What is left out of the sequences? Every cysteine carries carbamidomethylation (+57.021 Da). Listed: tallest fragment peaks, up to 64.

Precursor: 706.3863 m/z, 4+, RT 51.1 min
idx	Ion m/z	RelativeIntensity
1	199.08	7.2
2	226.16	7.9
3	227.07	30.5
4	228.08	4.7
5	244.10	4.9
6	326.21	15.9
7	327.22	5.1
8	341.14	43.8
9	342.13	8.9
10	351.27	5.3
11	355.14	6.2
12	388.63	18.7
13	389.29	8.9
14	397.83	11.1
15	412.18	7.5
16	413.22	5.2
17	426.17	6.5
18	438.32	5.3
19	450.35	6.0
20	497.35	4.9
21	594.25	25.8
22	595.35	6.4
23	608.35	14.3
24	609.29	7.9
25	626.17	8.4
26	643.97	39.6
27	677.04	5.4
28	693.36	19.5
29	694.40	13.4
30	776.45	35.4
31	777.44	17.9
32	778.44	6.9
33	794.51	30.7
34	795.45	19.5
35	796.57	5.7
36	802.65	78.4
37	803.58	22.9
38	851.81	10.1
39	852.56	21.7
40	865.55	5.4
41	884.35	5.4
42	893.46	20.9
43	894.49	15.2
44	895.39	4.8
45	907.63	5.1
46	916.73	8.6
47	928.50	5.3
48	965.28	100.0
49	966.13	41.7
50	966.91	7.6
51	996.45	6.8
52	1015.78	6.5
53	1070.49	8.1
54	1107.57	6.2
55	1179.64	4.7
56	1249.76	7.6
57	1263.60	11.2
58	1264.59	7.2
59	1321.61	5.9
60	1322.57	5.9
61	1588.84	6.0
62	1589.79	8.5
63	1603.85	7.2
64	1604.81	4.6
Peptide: KPEAPAVTVPEVPQ[Deamidated]EAAEKEIPVAPPK
ID confidence: 0.45
Other contenders: KPEAPAVTVPEVPQEAAEKEIPVAPPK picked at isotope +1 (0.30)
The extra dalton could be deamidation or an isotope peak.
Measured neutral mass: 2821.516 Da
Fragment matches under the best match: y2 at 244.10, y3 at 341.14, y4 at 412.18, y6 at 608.35, y10 at 1107.57, y12 at 1249.76, y15²⁺ at 802.65, y16²⁺ at 852.56, y17²⁺ at 916.73, y18²⁺ at 965.28, y18³⁺ at 643.97, y19³⁺ at 677.04, b3 at 355.14, b4 at 426.17, b6 at 594.25, b7 at 693.36, b8 at 794.51, b8²⁺ at 397.83, b9 at 893.46, y2-NH3 at 227.07, b8-H2O at 776.45, b8-H2O²⁺ at 388.63, a9 at 865.55, b6 isotope at 595.35, b8-H2O isotope at 777.44, b8 isotope at 795.45, b9 isotope at 894.49

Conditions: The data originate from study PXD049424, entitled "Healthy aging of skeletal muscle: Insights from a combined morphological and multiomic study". This sample is of Homo sapiens origin. Recorded for this sample: material: skeletal muscle biopsy; clinical group: healthy (no neuromuscular disorder); extract: whole tissue protein lysate, tryptic digest. enzyme=trypsin. Fragment spectra were generated by HCD and measured on Orbitrap Fusion Lumos. Fragments were measured at unit resolution, so match them within 0.5 m/z.